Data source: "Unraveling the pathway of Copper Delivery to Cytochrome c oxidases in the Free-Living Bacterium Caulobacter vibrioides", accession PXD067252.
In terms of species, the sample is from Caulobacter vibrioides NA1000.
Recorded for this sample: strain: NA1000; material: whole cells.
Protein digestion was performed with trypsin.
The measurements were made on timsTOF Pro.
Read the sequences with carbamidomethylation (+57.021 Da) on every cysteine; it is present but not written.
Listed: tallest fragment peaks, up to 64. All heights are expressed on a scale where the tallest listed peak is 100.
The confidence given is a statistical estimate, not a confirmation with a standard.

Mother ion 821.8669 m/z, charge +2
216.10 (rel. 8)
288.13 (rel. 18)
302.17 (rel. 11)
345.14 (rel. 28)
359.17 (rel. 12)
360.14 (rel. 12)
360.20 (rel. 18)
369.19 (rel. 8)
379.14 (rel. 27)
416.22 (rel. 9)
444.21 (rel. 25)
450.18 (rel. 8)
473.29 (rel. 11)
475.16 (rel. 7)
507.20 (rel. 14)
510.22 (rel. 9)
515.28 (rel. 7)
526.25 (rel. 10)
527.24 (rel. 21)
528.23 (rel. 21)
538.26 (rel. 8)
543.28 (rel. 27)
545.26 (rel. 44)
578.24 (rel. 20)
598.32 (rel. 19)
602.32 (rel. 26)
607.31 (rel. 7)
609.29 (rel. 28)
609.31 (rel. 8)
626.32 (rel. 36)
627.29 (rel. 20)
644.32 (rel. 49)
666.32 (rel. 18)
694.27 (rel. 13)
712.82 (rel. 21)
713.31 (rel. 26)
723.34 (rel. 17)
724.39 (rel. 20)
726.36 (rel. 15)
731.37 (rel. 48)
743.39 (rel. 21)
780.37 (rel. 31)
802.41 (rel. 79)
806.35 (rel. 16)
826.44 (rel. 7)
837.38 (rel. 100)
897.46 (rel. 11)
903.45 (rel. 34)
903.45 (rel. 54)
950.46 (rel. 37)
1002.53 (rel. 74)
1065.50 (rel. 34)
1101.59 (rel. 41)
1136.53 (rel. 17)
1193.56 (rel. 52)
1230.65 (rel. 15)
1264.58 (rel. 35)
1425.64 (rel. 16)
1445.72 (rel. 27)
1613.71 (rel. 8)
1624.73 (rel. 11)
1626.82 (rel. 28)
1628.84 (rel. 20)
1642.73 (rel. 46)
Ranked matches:
- AFCAGADLGGGGATFDR, 99%
Molecular formula: C69H103N21O24S; Source protein: Enoyl-CoA hydratase (CCNA_00996, A0A0H3C8D1); Organism: Caulobacter vibrioides; Neutral mass: 1641.719 Da; Stretches of unproven order: A1-F2, T14-R17
Peak identities:
| m/z | ion |
|---|---|
| 538.26 | y4 |
| 609.31 | y5 +A |
| 666.32 | y6 +G |
| 723.34 | y7 +G |
| 780.37 | y8 +G |
| 837.38 | y9 +G |
| 950.46 | y10 +L |
| 1065.50 | y11 +D |
| 1136.53 | y12 +A |
| 1193.56 | y13 +G |
| 1264.58 | y14 +A |
| 712.82 | y15++ +C |
| 379.14 | b3 +AFC |
| 450.18 | b4 +A |
| 507.20 | b5 +G |
| 578.24 | b6 +A |
| 806.35 | b8 +DL |
| 1642.73 | prec |
| 360.14 | internal-CAGA |
| 713.31 | y15++ iso1 |